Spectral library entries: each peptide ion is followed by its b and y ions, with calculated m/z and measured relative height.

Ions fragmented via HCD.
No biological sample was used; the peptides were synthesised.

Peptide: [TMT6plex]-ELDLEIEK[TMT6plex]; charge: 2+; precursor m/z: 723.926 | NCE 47
587.324:100 <b_3>
359.213:71 <b_1>
376.276:38 <y_1>
829.450:26 <b_5>
505.318:19 <y_2>
700.408:17 <b_4>
472.297:16 <b_2>
618.402:12 <y_3>
860.529:5 <y_5>
747.445:4 <y_4>
942.535:3 <b_6>
1071.577:2 <b_7>
975.556:1 <y_6>
1088.640:1 <y_7>

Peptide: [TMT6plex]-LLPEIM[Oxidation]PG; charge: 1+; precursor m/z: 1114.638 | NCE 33
456.338:100 <b_2>
343.254:56 <b_1>
682.434:42 <b_4>
795.518:23 <b_5>
659.307:11 <y_6>
942.553:7 <b_6>
772.391:4 <y_7>
320.127:3 <y_3>
433.212:3 <y_4>
173.092:2 <y_2>
553.391:2 <b_3>

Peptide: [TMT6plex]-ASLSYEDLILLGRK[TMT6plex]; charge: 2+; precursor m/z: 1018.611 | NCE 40
376.276:100 <y_1>
995.488:88 <b_7>
1041.735:73 <y_7>
388.239:69 <b_2>
301.207:55 <b_1>
501.323:43 <b_3>
588.355:33 <b_4>
1156.761:29 <y_8>
1108.572:27 <b_8>
1221.656:18 <b_9>
1535.899:18 <y_11>
589.398:17 <y_3>
1448.867:16 <y_10>
928.651:15 <y_6>
1334.740:15 <b_10>
751.419:13 <b_5>
815.566:13 <y_5>
521.371:9 <y_7++>

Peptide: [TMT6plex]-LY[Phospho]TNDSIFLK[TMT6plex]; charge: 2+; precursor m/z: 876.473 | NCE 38
376.276:100 <y_1>
343.254:56 <b_1>
636.428:41 <y_3>
489.360:40 <y_2>
836.544:34 <y_5>
916.401:29 <b_5>
586.284:22 <b_2>
801.375:8 <b_4>
1263.586:8 <b_8>
749.512:7 <y_4>
1003.434:7 <b_6>
687.332:5 <b_3>
951.571:5 <y_6>
1166.662:5 <y_8>
1376.670:5 <b_9>
1065.614:4 <y_7>
1116.518:4 <b_7>
1409.692:3 <y_9>
705.349:1 <y_9++>

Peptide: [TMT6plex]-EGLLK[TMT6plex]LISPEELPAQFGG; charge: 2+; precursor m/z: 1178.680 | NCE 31
891.045:100 <b_12++>
834.503:67 <b_11++>
576.278:55 <y_6>
1039.119:49 <b_15++>
1225.828:37 <b_7>
975.090:35 <b_14++>
1312.860:32 <b_8>
1781.083:29 <b_12>
1112.744:24 <b_6>
1667.998:18 <b_11>
999.660:14 <b_5>
939.571:13 <b_13++>
1044.500:10 <y_10>
689.362:9 <y_7>
769.982:9 <b_10++>
408.188:7 <y_4>
416.234:7 <b_2>
1131.532:6 <y_11>
1538.956:6 <b_10>
529.318:5 <b_3>
642.402:5 <b_4>
133.061:3 <y_2>

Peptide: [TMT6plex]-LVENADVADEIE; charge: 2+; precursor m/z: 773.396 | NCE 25
871.472:100 <b_6>
970.541:98 <b_7>
1285.647:79 <b_10>
261.145:63 <y_2>
1041.578:60 <b_8>
756.445:27 <b_5>
1156.605:25 <b_9>
148.060:17 <y_1>
571.365:15 <b_3>
685.408:15 <b_4>
442.323:12 <b_2>
343.254:6 <b_1>
505.214:6 <y_4>
576.251:6 <y_5>
390.187:4 <y_3>

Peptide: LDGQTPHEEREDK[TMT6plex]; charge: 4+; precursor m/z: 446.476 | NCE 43
634.825:100 <y_8++>
586.299:65 <y_7++>
517.769:51 <y_6++>
376.276:48 <y_1>
391.202:36 <y_7+++>
453.248:35 <y_5++>
491.303:18 <y_2>
388.727:16 <y_4++>
685.349:15 <y_9++>
620.345:14 <y_3>
423.553:11 <y_8+++>
229.118:5 <b_2>
749.378:4 <y_10++>
878.400:3 <b_8>
557.271:2 <y_12+++>

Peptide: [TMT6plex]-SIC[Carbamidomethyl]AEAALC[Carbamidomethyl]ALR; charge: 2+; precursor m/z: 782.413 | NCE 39
317.202:100 <b_1>
175.119:86 <y_1>
932.471:61 <b_7>
790.397:52 <b_5>
861.434:51 <b_6>
774.429:39 <y_7>
430.286:35 <b_2>
1134.539:32 <y_10>
590.317:28 <b_3>
661.354:27 <b_4>
974.509:23 <y_9>
903.472:17 <y_8>
1247.624:17 <y_11>
1045.555:16 <b_8>
288.203:11 <y_2>
703.392:9 <y_6>
632.355:8 <y_5>
519.271:7 <y_4>
1389.707:6 <b_11>
359.240:5 <y_3>

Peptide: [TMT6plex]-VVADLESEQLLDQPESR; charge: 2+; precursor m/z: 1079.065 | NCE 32
616.305:100 <y_5>
614.371:52 <b_4>
329.239:44 <b_1>
428.307:30 <b_2>
856.498:22 <b_6>
488.246:21 <y_4>
262.151:18 <y_2>
499.344:17 <b_3>
727.455:14 <b_5>
1543.760:12 <y_13>
1541.826:11 <b_12>
1072.572:10 <b_8>
731.332:9 <y_6>
1200.631:9 <b_9>
175.119:8 <y_1>
1301.633:8 <y_11>
844.416:7 <y_7>
1085.559:6 <y_9>
943.530:5 <b_7>
957.500:4 <y_8>
1313.715:4 <b_10>
1430.676:4 <y_12>
1426.799:3 <b_11>
1828.892:3 <y_16>
391.194:2 <y_3>
1214.601:2 <y_10>
1729.824:2 <y_15>